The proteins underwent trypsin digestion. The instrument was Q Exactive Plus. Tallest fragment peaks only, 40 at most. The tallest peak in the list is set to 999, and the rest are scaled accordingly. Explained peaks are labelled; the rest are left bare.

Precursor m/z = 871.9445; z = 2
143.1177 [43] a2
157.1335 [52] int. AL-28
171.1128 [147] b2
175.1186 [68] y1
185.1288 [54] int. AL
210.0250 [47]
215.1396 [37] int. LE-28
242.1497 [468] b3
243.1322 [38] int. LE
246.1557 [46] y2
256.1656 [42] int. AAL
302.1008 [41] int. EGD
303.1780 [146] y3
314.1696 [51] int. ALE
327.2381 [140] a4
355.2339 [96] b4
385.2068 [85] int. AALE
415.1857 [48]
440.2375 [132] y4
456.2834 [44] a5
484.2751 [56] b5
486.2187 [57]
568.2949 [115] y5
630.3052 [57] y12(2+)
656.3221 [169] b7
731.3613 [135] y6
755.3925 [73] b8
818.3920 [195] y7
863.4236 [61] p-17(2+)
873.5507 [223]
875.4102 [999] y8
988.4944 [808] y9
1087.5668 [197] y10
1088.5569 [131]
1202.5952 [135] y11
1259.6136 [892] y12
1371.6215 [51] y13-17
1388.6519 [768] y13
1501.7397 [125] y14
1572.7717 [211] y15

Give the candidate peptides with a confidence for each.
VAALEGDVLGSYQHGAR, probability 99%